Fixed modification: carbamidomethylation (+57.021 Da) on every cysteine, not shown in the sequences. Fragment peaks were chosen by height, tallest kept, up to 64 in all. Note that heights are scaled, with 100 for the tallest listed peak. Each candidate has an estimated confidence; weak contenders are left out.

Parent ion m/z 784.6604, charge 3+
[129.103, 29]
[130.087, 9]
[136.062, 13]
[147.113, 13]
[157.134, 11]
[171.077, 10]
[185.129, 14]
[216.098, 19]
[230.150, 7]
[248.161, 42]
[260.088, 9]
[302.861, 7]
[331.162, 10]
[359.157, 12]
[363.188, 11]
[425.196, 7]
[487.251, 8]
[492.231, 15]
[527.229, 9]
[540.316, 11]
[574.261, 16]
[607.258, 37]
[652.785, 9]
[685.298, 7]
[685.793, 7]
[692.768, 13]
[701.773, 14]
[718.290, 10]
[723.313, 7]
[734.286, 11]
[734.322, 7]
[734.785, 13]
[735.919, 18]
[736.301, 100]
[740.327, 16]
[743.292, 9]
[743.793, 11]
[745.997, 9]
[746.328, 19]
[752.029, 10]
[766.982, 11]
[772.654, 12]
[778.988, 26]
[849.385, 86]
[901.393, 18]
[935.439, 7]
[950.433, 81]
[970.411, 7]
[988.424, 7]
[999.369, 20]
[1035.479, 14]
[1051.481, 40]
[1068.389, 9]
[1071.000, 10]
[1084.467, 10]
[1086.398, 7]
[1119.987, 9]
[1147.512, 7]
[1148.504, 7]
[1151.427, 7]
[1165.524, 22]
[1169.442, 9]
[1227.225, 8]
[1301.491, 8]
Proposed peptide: SDGVKES(+79.97)SESTNTTIEDEDTK
Match probability: 0.75
Close rivals: SDGVKESS(+79.97)ESTNTTIEDEDTK 0.20
The peaks do not settle the modification site.
Taxon: Homo sapiens
Precursor neutral mass: 2350.959 Da
Peaks accounted for for the leading candidate: y1-H2O = 129.103; y1-NH3 = 130.087; y1 = 147.113; int. TN = 216.098; y2-H2O = 230.150; y2 = 248.161; b3 = 260.088; a4 = 331.162; b4 = 359.157; y3 = 363.188; y7++ = 425.196; b5 = 487.251; y4 = 492.231; y10-H2O++ = 574.261; y5 = 607.258; b13-H3PO4++ = 652.785; b13-H2O++ = 692.768; b13++ = 701.773; y6-H2O = 718.290; y6 = 736.301; b14-H2O++ = 743.292; b14-H2O++ isotope = 743.793; parent-NH3+++ = 778.988; y7 = 849.385; b9-H3PO4 = 901.393; y8 = 950.433; b10-H3PO4 = 988.424; b9 = 999.369; y9 = 1051.481; b10-H2O = 1068.389; b10 = 1086.398; y10-H2O = 1147.512; y10-NH3 = 1148.504; y10 = 1165.524; b11-H2O = 1169.442; b12 = 1301.491

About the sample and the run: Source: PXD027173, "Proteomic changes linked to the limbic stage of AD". Origin (species): Homo sapiens. Sample conditions: material: brain tissue, entorhinal cortex; clinical group: Alzheimer's disease (Braak stage III-IV); extract: Fe(III)-IMAC phosphopeptide enrichment. For digestion, trypsin was used. The instrument in this experiment was Q Exactive HF; ions were fragmented by HCD.